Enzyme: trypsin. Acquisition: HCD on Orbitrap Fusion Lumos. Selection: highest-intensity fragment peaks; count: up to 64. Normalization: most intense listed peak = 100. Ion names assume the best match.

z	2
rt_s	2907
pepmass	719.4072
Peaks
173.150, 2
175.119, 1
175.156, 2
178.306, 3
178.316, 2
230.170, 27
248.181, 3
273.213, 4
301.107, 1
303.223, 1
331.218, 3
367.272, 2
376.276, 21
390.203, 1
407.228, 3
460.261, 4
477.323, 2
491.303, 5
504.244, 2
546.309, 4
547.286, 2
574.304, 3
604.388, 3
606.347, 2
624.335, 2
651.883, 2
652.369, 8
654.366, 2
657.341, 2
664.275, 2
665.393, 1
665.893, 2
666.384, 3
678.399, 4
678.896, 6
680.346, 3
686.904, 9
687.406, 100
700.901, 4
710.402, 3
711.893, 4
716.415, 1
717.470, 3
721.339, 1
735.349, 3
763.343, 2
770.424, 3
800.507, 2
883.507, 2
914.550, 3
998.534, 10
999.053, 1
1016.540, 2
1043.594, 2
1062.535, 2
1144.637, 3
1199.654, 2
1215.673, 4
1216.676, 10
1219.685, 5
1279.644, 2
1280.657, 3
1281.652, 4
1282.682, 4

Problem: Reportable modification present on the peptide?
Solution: Yes - a TMT 6/10/11-plex tag on the N-terminus, oxidation on M4 and a TMT 6/10/11-plex tag on K8.

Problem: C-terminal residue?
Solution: Lysine [K].

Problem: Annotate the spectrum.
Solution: 376.28 (y1), 491.30 (y2), 604.39 (y3), 717.47 (y4), 331.22 (b1), 460.26 (b2), 574.30 (b3), 721.34 (b4), 1062.54 (b7), 800.51 (y5-CH4SO), 914.55 (y6-CH4SO), 1043.59 (y7-CH4SO), 657.34 (b4-CH4SO), 770.42 (b5-CH4SO), 883.51 (b6-CH4SO), 998.53 (b7-CH4SO), 303.22 (a1), 546.31 (a3), 687.41 (prec-CH4SO++), 710.40 (prec-H2O++), 230.17 (intact tag)

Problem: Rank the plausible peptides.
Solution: [+229.1629]-TENM[+15.9949]LLDK[+229.1629] (confidence 99%)

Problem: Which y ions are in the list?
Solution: y1, y2, y3 and y4.

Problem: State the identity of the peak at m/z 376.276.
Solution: That's y1 at m/z 376.276, in other words the last residue (K), charge 1+.

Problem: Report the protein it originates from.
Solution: Serine/threonine-protein kinase 54 (CBC1, Q9SSA4), residues 256 to 263 (other genes whose proteins hold it: 2).

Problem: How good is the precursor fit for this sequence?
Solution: Taking 719.4048 as the calculated m/z, the error equals +3.3 ppm.